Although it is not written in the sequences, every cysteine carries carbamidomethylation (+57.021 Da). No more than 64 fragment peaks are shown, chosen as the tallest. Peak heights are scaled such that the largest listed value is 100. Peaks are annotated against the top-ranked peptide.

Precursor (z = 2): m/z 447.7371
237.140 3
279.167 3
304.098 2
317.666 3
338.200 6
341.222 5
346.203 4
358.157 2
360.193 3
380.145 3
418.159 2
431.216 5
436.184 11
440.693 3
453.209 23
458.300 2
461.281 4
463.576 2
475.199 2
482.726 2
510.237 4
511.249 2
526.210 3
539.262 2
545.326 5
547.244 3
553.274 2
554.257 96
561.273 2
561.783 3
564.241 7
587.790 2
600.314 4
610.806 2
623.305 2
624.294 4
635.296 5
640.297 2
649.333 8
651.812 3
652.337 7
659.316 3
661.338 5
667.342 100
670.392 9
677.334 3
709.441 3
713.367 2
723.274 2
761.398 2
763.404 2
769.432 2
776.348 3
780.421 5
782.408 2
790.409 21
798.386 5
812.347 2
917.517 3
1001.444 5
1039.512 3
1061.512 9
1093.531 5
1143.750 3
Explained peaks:
mz,ion
453.209,y3 +YDR
554.257,y4 +T
667.342,y5 +L
780.421,y6 +L
341.222,b3 +NLL
436.184,y3-NH3
649.333,y5-H2O
763.404,y6-NH3
380.145,TYD internal
Suggested sequence: NLLTYDR, 99%
Monoisotopic mass: 893.4607 Da | Mass error: -1.2 ppm | Share of listed intensity explained: 55% | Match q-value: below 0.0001 | Neutral mass: 893.460 Da

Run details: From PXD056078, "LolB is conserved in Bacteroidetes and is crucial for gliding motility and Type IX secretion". Sample from Flavobacterium johnsoniae. The peptides result from digestion with trypsin. Instrument | timsTOF Pro.